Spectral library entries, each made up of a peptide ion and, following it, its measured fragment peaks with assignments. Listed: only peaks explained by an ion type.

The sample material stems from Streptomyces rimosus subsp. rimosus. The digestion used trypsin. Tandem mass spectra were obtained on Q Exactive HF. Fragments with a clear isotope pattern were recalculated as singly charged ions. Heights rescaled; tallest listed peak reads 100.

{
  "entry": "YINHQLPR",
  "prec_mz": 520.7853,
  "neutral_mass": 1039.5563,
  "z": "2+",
  "peaks": {"84.045": [2, "Q-17 immonium"],"86.097": [40, "L/I immonium"],"87.056": [3, "N immonium"],"101.072": [3, "Q immonium"],"110.072": [31, "H immonium"],"112.088": [4, "R-17 immonium"],"136.076": [97, "Y immonium"],"157.109": [1, "y1-18"],"158.093": [3, "y1-17"],"175.120": [19, "y1"],"224.116": [3, "int(NH-28)"],"228.136": [3, "int(IN)"],"249.161": [61, "a2"],"252.110": [11, "int(NH)"],"255.146": [10, "y2-17"],"266.127": [3, "int(HQ)"],"272.173": [23, "y2"],"277.156": [13, "b2"],"365.195": [4, "int(INH)"],"380.169": [6, "int(NHQ)"],"385.258": [18, "y3"],"391.199": [3, "b3"],"493.253": [6, "int(INHQ)"],"496.291": [4, "y4-17"],"500.262": [5, "a4"],"513.319": [32, "y4"],"528.260": [4, "b4"],"639.294": [2, "b5-17"],"650.376": [57, "y5"],"656.315": [4, "b5"],"747.393": [29, "y6-17"],"764.418": [100, "y6"],"769.399": [2, "b6"],"860.478": [12, "y7-17"],"877.504": [18, "y7"]}
}
Assignment confidence: secure

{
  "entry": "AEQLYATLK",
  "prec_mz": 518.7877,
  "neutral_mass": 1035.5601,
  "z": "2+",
  "peaks": {"74.061": [15, "T immonium"],"84.045": [22, "E-18 immonium"],"84.082": [23, "K-17 immonium"],"86.097": [100, "L/I immonium"],"101.072": [37, "Q immonium"],"102.056": [24, "E immonium"],"129.103": [35, "y1-18"],"130.087": [18, "y1-17"],"136.076": [32, "Y immonium"],"147.113": [42, "y1"],"173.093": [44, "a2"],"201.088": [24, "b2"],"260.197": [11, "y2"],"329.146": [9, "b3"],"361.245": [11, "y3"],"432.283": [13, "y4"],"595.347": [23, "y5"],"708.431": [18, "y6"],"818.477": [21, "y7-18"],"819.463": [8, "y7-17"],"836.487": [9, "y7"]}
}
Assignment confidence: secure

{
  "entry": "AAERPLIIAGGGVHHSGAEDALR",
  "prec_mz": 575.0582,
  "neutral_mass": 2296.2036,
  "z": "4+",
  "peaks": {"158.091": [6, "y1-17"],"175.119": [31, "y1"],"243.110": [4, "int(AGGG)"],"359.241": [13, "y3"],"610.367": [6, "a6"],"638.364": [32, "b6"],"708.343": [5, "y15-18^2"],"723.454": [28, "a7"],"731.368": [19, "y7"],"751.447": [100, "b7"],"773.891": [11, "y16^2"],"818.400": [35, "y8"],"836.535": [4, "a8"],"864.530": [16, "b8"],"955.461": [35, "y9"],"1092.519": [28, "y10"],"1362.654": [64, "y14"],"1433.689": [84, "y15"]}
}
Assignment confidence: secure